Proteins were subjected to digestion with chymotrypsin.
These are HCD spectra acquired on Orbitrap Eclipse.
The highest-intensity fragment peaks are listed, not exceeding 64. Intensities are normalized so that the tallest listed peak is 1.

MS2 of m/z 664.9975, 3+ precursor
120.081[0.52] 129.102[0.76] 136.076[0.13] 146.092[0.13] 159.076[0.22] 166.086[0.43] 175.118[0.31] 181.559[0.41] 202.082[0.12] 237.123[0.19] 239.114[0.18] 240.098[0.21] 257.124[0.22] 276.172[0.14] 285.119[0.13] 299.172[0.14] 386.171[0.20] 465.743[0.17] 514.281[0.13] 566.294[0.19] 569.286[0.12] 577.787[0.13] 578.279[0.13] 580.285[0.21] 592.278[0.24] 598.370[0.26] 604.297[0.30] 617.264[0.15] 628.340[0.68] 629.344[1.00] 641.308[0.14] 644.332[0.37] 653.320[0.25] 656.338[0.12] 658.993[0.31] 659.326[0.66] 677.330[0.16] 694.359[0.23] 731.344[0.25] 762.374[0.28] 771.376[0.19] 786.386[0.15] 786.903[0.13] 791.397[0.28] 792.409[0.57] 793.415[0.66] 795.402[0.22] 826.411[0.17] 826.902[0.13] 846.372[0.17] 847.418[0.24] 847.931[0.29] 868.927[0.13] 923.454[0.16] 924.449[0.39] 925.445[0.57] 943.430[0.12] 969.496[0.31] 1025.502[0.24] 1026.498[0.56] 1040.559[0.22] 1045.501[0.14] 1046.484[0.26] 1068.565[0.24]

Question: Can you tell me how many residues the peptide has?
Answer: Number of residues: 17.

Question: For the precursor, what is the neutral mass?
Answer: A neutral mass of 1991.971 Da follows from (m/z − 1.00728) × 3.

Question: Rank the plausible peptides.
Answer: QQFKESDLSHVQNKSAF (prob. 0.99)

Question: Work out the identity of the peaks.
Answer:
precursor-NH3+++	659.326
y7	793.415
Imm-F	120.081
y1	166.086
y16-NH3++	924.449
precursor-H2O+++	658.993
b13-H2O++	762.374
b9-NH3	1046.484
y13++	731.344
b10-NH3++	592.278
y6	694.359
b2	257.124
int(SA)	159.076
y14++	795.402
b2-NH3	240.098
y5	566.294
y2	237.123
b13++	771.376
b2-H2O	239.114
y8++	465.743
b7-NH3	846.372
b14-H2O++	826.411
y6-NH3	677.330
y14-H2O++	786.386
b11-H2O++	641.308
b9-H2O	1045.501
int(FK)	276.172
b4-H2O	514.281
y15++	868.927
b14-NH3++	826.902

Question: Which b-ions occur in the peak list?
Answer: b2 and b13.